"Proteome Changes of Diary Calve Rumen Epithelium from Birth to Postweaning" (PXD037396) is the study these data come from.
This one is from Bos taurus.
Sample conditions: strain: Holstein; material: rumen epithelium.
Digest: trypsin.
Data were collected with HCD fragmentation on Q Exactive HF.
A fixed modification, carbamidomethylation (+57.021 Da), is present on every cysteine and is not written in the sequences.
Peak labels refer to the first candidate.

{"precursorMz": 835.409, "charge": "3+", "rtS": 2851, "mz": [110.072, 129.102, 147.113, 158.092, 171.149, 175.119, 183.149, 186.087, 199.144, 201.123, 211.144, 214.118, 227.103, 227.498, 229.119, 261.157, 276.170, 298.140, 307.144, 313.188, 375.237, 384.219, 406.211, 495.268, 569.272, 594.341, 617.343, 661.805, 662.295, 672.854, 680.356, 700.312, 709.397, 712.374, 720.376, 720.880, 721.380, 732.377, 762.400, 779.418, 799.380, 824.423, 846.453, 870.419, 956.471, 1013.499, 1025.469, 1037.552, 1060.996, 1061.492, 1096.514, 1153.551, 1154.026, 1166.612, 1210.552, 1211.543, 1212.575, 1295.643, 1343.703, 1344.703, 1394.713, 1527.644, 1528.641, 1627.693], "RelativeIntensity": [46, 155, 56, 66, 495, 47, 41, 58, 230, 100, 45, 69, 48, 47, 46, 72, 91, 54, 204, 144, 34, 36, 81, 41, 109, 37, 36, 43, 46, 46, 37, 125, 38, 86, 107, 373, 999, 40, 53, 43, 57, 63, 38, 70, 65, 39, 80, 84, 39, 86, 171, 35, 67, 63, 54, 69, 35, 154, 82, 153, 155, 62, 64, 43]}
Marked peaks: 110.07 = immonium H, 129.10 = y_1-H2O, 147.11 = y_1, 171.15 = a_2, 199.14 = b_2, 298.14 = internal-PEA, 307.14 = y_2, 313.19 = b_3, 384.22 = b_4, 406.21 = y_3, 495.27 = internal-PIFH, 569.27 = y_4, 594.34 = internal-PIFHV, 700.31 = y_5, 799.38 = y_6, 870.42 = y_7, 1061.00 = y_18 2+, 1061.49 = y_18 2+ 13C, 1096.51 = y_9, 1211.54 = y_10, 1527.64 = y_13, 1528.64 = y_13 13C
Possible sequences:
- VVNAPIFHVNSDDPEAVMYVCK [strong]
Modified residues: only the fixed ones
Matched intensity: 38%
Cleavages seen: 13 of 21
Order not fixed by the main ion series: P5-V9, N10-D12, P14-E15